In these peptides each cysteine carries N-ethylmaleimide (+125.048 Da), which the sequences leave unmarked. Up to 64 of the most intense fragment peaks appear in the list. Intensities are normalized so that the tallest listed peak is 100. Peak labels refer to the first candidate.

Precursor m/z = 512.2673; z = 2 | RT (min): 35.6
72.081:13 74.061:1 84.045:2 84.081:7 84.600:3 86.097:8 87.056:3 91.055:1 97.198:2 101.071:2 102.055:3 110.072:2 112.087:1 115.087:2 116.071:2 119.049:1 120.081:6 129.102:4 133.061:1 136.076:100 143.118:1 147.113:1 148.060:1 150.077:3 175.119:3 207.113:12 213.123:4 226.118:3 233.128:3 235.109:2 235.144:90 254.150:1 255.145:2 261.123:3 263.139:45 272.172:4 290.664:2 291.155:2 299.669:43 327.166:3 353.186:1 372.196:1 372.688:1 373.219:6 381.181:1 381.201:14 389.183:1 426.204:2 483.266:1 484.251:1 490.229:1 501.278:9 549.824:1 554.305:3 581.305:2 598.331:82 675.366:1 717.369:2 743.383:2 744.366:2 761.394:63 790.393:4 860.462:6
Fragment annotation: 175.119 (y1) | 272.172 (y2) | 373.219 (y3) | 501.278 (y4) | 598.331 (y5) | 299.669 (y5 2+) | 761.394 (y6) | 381.201 (y6 2+) | 860.462 (y7) | 263.139 (b2) | 426.204 (b3) | 255.145 (y2-NH3) | 483.266 (y4-H2O) | 484.251 (y4-NH3) | 581.305 (y5-NH3) | 290.664 (y5-H2O 2+) | 291.155 (y5-NH3 2+) | 743.383 (y6-H2O) | 744.366 (y6-NH3) | 372.196 (y6-H2O 2+) | 372.688 (y6-NH3 2+) | 235.144 (a2) | 226.118 (internal PQ) | 233.128 (internal YP-CO) | 261.123 (internal YP) | 327.166 (internal PQT) | 389.183 (internal YPQ) | 490.229 (internal YPQT) | 72.081 (imm(V)) | 74.061 (imm(T)) | 84.045 (imm(Q-NH3)) | 101.071 (imm(Q)) | 112.087 (imm(R-NH3)) | 136.076 (imm(Y))
Top hit: YVYPQTPR
Estimated probability: 0.99
Modified residues: none; Chemical formula: C48H70N12O13; Calculated monoisotopic mass: 1022.5185 Da; Precursor error: +1.5 ppm; Explained intensity: 86%; Bonds covered: 7 of 7; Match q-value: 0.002; Protein: Vitellogenin-6 (vit-6, P18948); Taxon: Caenorhabditis elegans; Neutral mass: 1022.520 Da

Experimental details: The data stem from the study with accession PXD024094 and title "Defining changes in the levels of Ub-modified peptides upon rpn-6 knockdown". The sample analysed here came from Caenorhabditis elegans. Recorded for this sample: material: whole worms; genotype: wild type; time: day 5 of adulthood; extract: diGly (K-ε-GG) peptide enrichment; treatment: vector RNAi (control). Proteolytic enzyme: trypsin. Tandem mass spectra were obtained on Q Exactive HF by means of HCD fragmentation.